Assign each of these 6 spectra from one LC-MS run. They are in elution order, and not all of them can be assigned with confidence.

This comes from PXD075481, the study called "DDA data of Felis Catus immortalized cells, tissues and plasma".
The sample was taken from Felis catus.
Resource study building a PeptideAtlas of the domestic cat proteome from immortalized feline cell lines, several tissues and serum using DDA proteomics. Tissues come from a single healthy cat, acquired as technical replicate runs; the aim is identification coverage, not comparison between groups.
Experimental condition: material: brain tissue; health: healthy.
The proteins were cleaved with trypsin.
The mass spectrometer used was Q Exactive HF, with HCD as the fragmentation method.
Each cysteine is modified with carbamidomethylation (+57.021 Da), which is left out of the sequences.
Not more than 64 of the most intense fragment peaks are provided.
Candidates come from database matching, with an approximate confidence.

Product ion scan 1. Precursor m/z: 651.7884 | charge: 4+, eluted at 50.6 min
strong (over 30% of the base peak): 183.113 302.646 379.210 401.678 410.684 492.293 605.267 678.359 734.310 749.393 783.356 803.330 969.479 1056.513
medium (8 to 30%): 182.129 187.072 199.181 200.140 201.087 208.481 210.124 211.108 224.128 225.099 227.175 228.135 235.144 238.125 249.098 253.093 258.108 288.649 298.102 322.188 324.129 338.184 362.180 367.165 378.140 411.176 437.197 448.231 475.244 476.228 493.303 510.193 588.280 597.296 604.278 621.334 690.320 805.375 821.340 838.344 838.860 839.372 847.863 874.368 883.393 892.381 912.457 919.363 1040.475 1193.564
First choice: QVQHEESAEGEADHSGYAGELGFR with an M+1 precursor, high
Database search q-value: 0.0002; Protein match: Ubiquitin recognition factor in ER associated degradation 1 (UFD1, A0ABI7ZZC1); Location: 203-226
Fragment matches:
ion	m/z
y2+	322.19
y3+	379.21
y4+	492.29
y5+	621.33
y6+	678.36
y7+	749.39
y8+	912.46
y9+	969.48
y10+	1056.51
y11+	1193.56
y11++	597.30
y13++	690.32
y15++	783.36
y16++	847.86
y17++	883.39
b2+	228.14
y3-NH3+	362.18
y11-H2O++	588.28
y16-H2O++	838.86
y16-NH3++	839.37
b2-H2O+	210.12
b2-NH3+	211.11
b3-H2O+	338.18
b4-H2O+	475.24
b4-NH3+	476.23
b4-H2O++	238.13
b5-H2O+	604.28
b5-NH3+	605.27
b5-H2O++	302.65
b6-NH3+	734.31
b6-H2O++	367.17
b7-NH3+	821.34
b7-H2O++	410.68
b7-NH3++	411.18
b8-NH3+	892.38
b17-NH3++	919.36
a2+	200.14
int. EG	187.07
int. AE	201.09
int. HS	225.10
int. DH	253.09
int. AEG	258.11
int. ADH	324.13

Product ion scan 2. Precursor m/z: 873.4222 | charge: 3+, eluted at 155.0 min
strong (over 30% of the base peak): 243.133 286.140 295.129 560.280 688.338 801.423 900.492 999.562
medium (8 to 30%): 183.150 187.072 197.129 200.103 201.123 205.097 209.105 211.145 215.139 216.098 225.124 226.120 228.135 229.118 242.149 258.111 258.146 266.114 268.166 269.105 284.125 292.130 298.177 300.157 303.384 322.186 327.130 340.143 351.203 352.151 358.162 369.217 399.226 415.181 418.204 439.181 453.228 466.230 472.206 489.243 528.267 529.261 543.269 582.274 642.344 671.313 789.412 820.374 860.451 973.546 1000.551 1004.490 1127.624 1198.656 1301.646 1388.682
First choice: GVEIEGPLSAETNWEIAHMISGFE with an M+2 precursor, moderate; or GVEIEGPLSAETN[Deamidated]WEIAHMISGFE with an M+1 precursor, very low
Either deamidation, or the instrument picked a heavier isotope.
Protein match: Proteasome subunit beta (PSMB4, A0ABI7Z798); Location: 241-264
Fragment matches, taking the likeliest candidate:
ion	m/z
y2+	295.13
y3+	352.15
y4+	439.18
y7+	820.37
y9+	1004.49
b3+	286.14
b4+	399.23
b5+	528.27
a3+	258.15

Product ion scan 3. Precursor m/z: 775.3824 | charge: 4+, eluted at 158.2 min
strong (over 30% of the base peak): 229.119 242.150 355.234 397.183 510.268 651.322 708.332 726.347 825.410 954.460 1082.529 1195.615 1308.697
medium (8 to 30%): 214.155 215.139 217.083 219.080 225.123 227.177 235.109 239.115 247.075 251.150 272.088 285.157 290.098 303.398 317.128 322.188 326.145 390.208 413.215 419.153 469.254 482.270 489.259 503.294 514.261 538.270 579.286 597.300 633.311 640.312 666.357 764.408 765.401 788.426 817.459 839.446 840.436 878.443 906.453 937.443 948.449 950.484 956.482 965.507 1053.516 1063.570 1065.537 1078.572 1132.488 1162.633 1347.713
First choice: STHALSEVEVESDSFMNAVLWLHTHLGS with an M+2 precursor, very high
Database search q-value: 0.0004; Protein match: Acylamino-acid-releasing enzyme (RNF123, A0ABI7ZM50); Location: 730-757
Fragment matches:
ion	m/z
y4+	413.22
y5+	514.26
y6+	651.32
y7+	764.41
y8+	950.48
y9+	1063.57
y10+	1162.63
y12+	1347.71
b3+	326.15
b4+	397.18
b5+	510.27
b6+	597.30
b7+	726.35
b8+	825.41
b9+	954.46
b10+	1053.52
y6-H2O+	633.31
b6-H2O+	579.29
b7-H2O+	708.33
a5+	482.27
int. SE	217.08
int. EV	229.12
int. SF	235.11
int. TH	239.12
int. LH	251.15
int. SDS-H2O	272.09
int. NAV	285.16
int. SDS	290.10
int. MNA	317.13
int. HAL	322.19
int. LHTH	489.26

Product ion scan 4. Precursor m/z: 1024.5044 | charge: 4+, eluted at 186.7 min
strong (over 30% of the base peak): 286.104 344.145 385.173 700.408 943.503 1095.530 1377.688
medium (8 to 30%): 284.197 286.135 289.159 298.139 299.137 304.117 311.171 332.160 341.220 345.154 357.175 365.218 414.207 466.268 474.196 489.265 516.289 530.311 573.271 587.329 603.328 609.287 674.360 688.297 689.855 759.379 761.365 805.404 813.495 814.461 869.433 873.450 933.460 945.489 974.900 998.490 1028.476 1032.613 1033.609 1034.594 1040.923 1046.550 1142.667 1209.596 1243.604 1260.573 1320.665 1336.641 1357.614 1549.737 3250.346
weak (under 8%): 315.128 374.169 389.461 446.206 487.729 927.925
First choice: DSTVYTGWTGISLLYLHLYDVFGDPAYLQMAHGYVK with an M+1 precursor, high
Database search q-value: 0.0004; Protein match: Glutathione S-transferase LANCL1 (LANCL1, A0ABI7Z5W9); Location: 67-102
Fragment matches:
ion	m/z
y4+	466.27
y5+	603.33
y6+	674.36
y7+	805.40
y8+	933.46
y9+	1046.55
y10+	1209.60
y12+	1377.69
y14+	1549.74
b3+	304.12
y18-H2O++	1028.48
b3-H2O+	286.10
b4-H2O+	385.17
b17-H2O++	945.49
int. PAY	332.16
int. TGW	345.15
int. TGWT	446.21

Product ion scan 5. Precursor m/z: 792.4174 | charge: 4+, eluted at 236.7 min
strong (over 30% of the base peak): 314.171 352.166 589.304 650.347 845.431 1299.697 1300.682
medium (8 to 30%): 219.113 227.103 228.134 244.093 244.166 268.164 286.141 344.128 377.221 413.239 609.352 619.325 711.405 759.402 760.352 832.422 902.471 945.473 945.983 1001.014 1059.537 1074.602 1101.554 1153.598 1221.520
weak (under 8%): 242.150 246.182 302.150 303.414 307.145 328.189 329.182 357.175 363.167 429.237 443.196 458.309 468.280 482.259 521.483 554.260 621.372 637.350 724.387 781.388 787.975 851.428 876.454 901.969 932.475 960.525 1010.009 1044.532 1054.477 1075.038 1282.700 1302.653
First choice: GFFATLVDVVVQ[Deamidated]SLGDAFPELKKDPDMVK, high
Protein match: Alanine--tRNA ligase (AARS1, A0ABI7WAV0); Location: 344-372
Fragment matches:
ion	m/z
y2+	246.18
y3+	377.22
y5+	589.30
y7+	832.42
y8+	960.53
y11+	1299.70
y11++	650.35
y13++	759.40
y15++	845.43
y16++	901.97
y17++	945.47
y18++	1010.01
y19++	1059.54
b3+	352.17
b8+	851.43
y18-H2O++	1001.01
b6-H2O+	619.33
b9-H2O+	932.48
int. FA	219.11
int. PE	227.10
int. GDA	244.09
int. LGD	286.14
int. VDV	314.17
int. LVD	328.19
int. PDM	344.13
int. LGDA	357.18
int. VDVV	413.24
int. TLVD	429.24
int. PDMV	443.20
int. PELK	468.28
int. PELKKD	711.41
y16++ isotope	902.47
y17++ isotope	945.98

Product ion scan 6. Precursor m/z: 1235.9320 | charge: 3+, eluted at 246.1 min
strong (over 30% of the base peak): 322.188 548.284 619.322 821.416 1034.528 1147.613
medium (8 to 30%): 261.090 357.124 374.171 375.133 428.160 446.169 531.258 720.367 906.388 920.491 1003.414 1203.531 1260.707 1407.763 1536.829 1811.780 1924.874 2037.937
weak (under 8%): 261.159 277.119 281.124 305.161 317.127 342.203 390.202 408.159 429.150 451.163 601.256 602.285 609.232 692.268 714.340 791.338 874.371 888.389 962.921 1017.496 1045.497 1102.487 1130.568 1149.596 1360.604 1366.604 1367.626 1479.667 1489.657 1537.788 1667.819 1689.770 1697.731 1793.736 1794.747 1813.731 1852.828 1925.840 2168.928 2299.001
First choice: ENMAYTVECLRDDVDILMEFLLNVTTAPEFR with an M+1 precursor, very high
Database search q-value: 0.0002; Protein match: Ubiquinol-cytochrome c reductase core protein 2 (UQCRC2, A0ABI7YQ76); Location: 117-147
Fragment matches:
ion	m/z
y2+	322.19
y4+	548.28
y5+	619.32
y6+	720.37
y7+	821.42
y8+	920.49
y9+	1034.53
y10+	1147.61
y11+	1260.71
y12+	1407.76
y13+	1536.83
y14+	1667.82
b3+	375.13
b4+	446.17
b5+	609.23
b11+	1367.63
b15+	1811.78
b15++	906.39
b16+	1924.87
b16++	962.92
b17+	2037.94
b18+	2168.93
y2-NH3+	305.16
y4-NH3+	531.26
y5-NH3+	602.29
y9-NH3+	1017.50
y10-NH3+	1130.57
b3-H2O+	357.12
b4-H2O+	428.16
b4-NH3+	429.15
b6-H2O+	692.27
b7-H2O+	791.34
b15-H2O+	1793.74
b15-NH3+	1794.75
int. ME	261.09
int. FL	261.16
int. EF	277.12
int. NMA	317.13
int. DIL	342.20
int. PEF	374.17
int. EFL	390.20
int. MEF	408.16